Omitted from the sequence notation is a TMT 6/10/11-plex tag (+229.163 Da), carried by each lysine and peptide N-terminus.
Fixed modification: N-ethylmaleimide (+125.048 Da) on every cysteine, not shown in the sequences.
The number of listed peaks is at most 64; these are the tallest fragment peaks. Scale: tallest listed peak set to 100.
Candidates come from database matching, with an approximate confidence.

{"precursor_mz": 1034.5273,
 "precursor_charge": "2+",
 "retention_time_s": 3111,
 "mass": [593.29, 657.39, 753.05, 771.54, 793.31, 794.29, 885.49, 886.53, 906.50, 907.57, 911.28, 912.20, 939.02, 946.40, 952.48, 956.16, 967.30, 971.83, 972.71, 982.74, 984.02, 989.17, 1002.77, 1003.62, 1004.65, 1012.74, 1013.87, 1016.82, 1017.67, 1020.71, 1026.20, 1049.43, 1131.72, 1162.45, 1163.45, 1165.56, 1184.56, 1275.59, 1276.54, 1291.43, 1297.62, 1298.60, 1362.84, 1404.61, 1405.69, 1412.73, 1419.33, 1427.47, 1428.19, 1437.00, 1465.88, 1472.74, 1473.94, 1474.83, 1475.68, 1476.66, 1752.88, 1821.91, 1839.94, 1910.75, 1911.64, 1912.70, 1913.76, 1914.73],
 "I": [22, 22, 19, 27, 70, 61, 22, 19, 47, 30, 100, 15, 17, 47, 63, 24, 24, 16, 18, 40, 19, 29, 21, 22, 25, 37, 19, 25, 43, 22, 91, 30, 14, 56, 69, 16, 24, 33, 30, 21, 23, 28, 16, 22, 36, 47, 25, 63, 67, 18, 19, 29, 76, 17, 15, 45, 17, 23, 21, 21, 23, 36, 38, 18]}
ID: SFEAEINYNNPLGTGGR (confident, 99%)
Modified residues: only the fixed ones
Molecular formula: C87[13C]4H139N24[15N]O30
Monoisotopic mass: 2067.0224 Da
Matched intensity: 22%
Bond coverage: 8 of 16
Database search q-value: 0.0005
Organism: Mus musculus
Neutral mass: 2067.040 Da
Residues the ladder does not order: S1-E3, P11-R17
Assigned peaks:
657.39  y(7)
771.54  y(8)
885.49  y(9)
1162.45  y(11)
1275.59  y(12)
1404.61  y(13)
593.29  b(3)
793.31  b(5)
906.50  b(6)
1020.71  b(7)
1297.62  b(9)
1003.62  b(7)-17
1165.56  b(8)-18
907.57  b(6) isotope
1276.54  y(12) isotope

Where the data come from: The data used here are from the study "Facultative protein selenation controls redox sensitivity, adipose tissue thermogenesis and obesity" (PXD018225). The sample under study is from Mus musculus. Enzyme used for proteolysis: trypsin. Fragmentation by CID; spectra measured on LTQ Orbitrap Velos. The fragment scans are low resolution (about ±0.5 m/z).